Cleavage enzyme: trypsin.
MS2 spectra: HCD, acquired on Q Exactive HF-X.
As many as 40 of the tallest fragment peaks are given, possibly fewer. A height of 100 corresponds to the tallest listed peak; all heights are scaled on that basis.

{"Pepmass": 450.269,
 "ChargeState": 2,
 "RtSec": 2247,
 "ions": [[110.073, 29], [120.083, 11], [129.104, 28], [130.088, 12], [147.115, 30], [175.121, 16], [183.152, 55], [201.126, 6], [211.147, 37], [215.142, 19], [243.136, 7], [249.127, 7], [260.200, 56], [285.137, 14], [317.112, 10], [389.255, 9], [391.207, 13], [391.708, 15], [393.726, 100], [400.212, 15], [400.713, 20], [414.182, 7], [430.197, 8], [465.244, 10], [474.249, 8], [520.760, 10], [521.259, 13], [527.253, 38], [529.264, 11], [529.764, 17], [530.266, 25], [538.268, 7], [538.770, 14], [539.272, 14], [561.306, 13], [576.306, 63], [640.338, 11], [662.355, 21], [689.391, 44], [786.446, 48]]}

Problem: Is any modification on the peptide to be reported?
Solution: No, there is none to report.

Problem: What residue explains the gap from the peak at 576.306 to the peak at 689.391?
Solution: The residue matching the gap of 113.085 is leucine or isoleucine (L/I), residue mass 113.084.

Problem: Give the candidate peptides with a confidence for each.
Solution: IPISNDLK (high)

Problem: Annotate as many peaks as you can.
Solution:
- y1-H2O, 129.10
- y1-NH3, 130.09
- y1, 147.12
- a2, 183.15
- internal IS, 201.13
- b2, 211.15
- y2, 260.20
- internal SND, 317.11
- y7++, 393.73
- internal ISND, 430.20
- internal PISND, 527.25
- y5, 576.31
- b6, 640.34
- y6, 689.39
- y7, 786.45

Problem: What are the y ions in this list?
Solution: y1, y2, y5, y6 and y7.

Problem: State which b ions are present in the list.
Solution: b2 and b6.